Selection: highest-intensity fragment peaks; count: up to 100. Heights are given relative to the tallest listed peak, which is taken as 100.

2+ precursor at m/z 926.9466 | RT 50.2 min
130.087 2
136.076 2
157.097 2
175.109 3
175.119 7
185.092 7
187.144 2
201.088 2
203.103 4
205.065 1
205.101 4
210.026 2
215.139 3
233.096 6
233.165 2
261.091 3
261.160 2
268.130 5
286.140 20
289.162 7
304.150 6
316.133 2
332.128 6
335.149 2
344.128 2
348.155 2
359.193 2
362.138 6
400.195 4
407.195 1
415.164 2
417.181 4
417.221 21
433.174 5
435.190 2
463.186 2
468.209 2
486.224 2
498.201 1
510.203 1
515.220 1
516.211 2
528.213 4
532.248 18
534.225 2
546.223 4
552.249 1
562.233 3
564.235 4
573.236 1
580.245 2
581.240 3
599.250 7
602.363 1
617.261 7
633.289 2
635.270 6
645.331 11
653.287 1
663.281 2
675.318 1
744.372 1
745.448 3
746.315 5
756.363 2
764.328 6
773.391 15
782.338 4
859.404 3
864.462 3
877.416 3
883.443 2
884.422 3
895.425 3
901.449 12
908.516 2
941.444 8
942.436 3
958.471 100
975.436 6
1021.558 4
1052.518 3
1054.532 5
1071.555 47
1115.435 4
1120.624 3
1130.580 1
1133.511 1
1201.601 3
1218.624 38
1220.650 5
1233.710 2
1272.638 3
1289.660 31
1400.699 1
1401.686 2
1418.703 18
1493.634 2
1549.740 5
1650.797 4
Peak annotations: a2 at 175.11; y1 at 175.12; b2-H2O at 185.09; internal EA at 201.09; b2 at 203.10; internal TM-CO at 205.10; internal TM at 233.10; internal FL-CO at 233.17; internal ME at 261.09; internal FL at 261.16; b3-H2O at 286.14; y2 at 289.16; b3 at 304.15; internal MEA at 332.13; internal TME-H2O at 344.13; internal EAF at 348.16; internal TME at 362.14; y3-NH3 at 400.20; a4 at 407.20; b4-H2O at 417.18; y3 at 417.22; internal TMEA at 433.17; b4 at 435.19; internal TTME at 463.19; y4-NH3 at 515.22; y4 at 532.25; b5-H2O at 546.22; b5 at 564.24; b6-H2O at 617.26; b6 at 635.27; y5 at 645.33; y6-NH3 at 756.36; b7-H2O at 764.33; y6 at 773.39; b7 at 782.34; b8-H2O at 877.42; y7-H2O at 883.44; y7-NH3 at 884.42; b8 at 895.43; y7 at 901.45; y8-NH3 at 941.44; y8 at 958.47; y9-NH3 at 1054.53; y9 at 1071.56; y10-NH3 at 1201.60; y10 at 1218.62; y11-NH3 at 1272.64; y11 at 1289.66; y12-H2O at 1400.70; y12-NH3 at 1401.69; y12 at 1418.70; y13 at 1549.74; y14 at 1650.80
Possible identities:
  TTTMEAFLGQQLDQNR [99%]
Modified residues: none
Formula: C77H125N23O28S
Error: +0.1 ppm
Matched intensity: 81%
Bond coverage: 14 of 15
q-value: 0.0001
Taxon: Synechocystis sp.
Neutral mass: 1851.879 Da
Order taken from the database: none

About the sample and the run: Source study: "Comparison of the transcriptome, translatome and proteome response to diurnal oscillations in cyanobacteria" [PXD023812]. This sample is of Synechocystis sp. PCC 6803 substr. GT-I origin. Conditions of this sample: strain: PCC 6803 substrain GT-I; material: cells; medium: BG-11; setting: turbidostat photobioreactor, artificial day-night light regime, 7% CO2. Digestion of the proteins employed trypsin. Instrument used: Q Exactive HF. Fragmentation used: HCD.